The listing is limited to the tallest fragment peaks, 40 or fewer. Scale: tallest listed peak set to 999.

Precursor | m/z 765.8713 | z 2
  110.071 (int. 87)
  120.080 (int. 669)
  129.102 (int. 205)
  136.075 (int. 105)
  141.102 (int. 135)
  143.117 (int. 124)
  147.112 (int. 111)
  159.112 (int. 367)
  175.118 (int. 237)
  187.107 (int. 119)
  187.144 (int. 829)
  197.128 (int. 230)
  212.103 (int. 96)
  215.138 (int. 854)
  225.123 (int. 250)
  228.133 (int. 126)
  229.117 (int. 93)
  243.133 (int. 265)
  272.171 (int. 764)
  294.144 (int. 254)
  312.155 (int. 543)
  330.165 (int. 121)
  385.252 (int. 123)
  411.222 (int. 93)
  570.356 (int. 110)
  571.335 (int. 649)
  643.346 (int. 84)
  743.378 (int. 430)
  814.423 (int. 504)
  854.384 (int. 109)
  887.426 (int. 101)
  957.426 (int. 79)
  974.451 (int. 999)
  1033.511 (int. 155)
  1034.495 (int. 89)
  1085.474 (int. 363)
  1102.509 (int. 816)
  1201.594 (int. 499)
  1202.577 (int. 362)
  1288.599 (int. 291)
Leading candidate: ELSVQC[Carbamidomethyl]AGDWLPR
Confidence: very high, 99%
Runners-up: n/a
Protein: Alpha-1,3/1,6-mannosyltransferase ALG2 (Alg2, Q9DBE8)
Marked peaks:
int. SV-CO 159.112
y1 175.118
int. SV 187.107
a2 215.138
b2-H2O 225.123
int. VQ 228.133
b2 243.133
y2 272.171
b3-H2O 312.155
b3 330.165
y3 385.252
b4-H2O 411.222
y4 571.335
y6 743.378
y7 814.423
y8-NH3 957.426
y8 974.451
y9-NH3 1085.474
y9 1102.509
y10 1201.594
y11 1288.599

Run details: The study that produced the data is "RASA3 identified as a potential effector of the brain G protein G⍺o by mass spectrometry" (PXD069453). This one is from Mus musculus. Sample details: material: whole brain lysate immunoprecipitate; treatment: anti-Gαo IP, GDP; dose: 100 µM nucleotide; extract: gel plug in-gel tryptic digest. Proteins were proteolysed with trypsin. Spectra were recorded on Q Exactive Plus using HCD fragmentation.